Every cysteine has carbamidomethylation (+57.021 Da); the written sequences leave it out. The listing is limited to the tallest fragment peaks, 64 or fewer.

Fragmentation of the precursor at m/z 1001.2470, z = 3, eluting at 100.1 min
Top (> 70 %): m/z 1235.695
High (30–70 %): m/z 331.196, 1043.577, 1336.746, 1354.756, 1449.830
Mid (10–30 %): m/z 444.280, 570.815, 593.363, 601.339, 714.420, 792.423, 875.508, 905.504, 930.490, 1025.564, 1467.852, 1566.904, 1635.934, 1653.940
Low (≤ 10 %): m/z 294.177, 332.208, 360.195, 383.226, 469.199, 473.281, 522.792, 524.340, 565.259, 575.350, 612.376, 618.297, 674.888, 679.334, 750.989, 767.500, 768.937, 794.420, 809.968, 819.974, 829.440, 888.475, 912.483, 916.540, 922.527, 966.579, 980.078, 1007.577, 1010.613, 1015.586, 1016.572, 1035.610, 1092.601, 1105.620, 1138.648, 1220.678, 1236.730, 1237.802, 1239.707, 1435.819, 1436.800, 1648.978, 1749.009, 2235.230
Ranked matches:
- VIM[Oxidation]LQLDTLPLTLVSLPENQPLLIPSK [99%]
Modifications: oxidation on M3; Elemental formula: C138H237N31O40S; Error: +0.2 ppm; Protein: Granulin a (grna, A0A8C9Y2V5); Observed mass: 3000.719 Da; Residues whose order the peaks leave open: V1-M3, P10-L11, E18-Q20, P21-L23, P25-K27
Fragment matches:
331.20: y3
360.20: b3
444.28: y4
469.20: int PENQ
473.28: b4
524.34: int PLTLV
601.34: b5
674.89: y12++
679.33: int PENQPL
714.42: b6
767.50: y7
829.44: b7
912.48: b8-H2O
930.49: b8
980.08: y18++
1015.59: a9
1025.56: b9-H2O
1043.58: b9
1138.65: y10
1235.70: y11
1336.75: b12-H2O
1354.76: b12
1435.82: y13
1449.83: b13-H2O
1467.85: b13
1566.90: b14
1635.93: b15-H2O
1653.94: b15
1749.01: y16
2235.23: b20

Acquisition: The proteins had been digested by trypsin. Note that the instrument was timsTOF Pro.